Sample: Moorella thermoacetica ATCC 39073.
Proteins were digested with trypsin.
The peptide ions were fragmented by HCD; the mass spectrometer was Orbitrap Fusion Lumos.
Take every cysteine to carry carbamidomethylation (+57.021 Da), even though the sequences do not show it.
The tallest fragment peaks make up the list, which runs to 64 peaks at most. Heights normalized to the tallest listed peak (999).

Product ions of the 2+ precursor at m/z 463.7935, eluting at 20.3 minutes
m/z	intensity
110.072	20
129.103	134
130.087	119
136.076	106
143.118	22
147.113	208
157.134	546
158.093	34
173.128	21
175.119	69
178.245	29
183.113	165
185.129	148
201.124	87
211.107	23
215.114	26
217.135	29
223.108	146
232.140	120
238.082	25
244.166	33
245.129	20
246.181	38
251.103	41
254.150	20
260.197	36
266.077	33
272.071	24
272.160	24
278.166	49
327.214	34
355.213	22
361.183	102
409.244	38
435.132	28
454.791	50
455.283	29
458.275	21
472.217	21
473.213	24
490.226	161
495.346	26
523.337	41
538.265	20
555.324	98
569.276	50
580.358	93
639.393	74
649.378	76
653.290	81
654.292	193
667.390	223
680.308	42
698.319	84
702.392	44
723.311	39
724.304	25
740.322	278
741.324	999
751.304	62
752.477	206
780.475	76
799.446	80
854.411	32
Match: RGLPVGSIK
Posterior probability: 99%
Modified residues: none
Formula: C41H75N13O11
Calculated mass: 925.5709 Da
Matched intensity: 24%
Protein: Citrate lyase (Moth_0400, Q2RLF5)
Species: Moorella thermoacetica
Labelled peaks: 129.103 (y1-18) | 130.087 (y1-17) | 147.113 (y1) | 254.150 (int. PVG) | 260.197 (y2) | 327.214 (b3) | 454.791 (p-18^2) | 455.283 (p-17^2) | 523.337 (b5) | 580.358 (b6) | 639.393 (a7) | 649.378 (b7-18) | 667.390 (b7) | 752.477 (a8) | 780.475 (b8)
Probable second peptide in the scan: ALSYEEGR (2+), giving 175.119 (y1) | 185.129 (b2) | 232.140 (y2) | 272.160 (b3) | 361.183 (y3) | 490.226 (y4) | 653.290 (y5) | 740.322 (y6)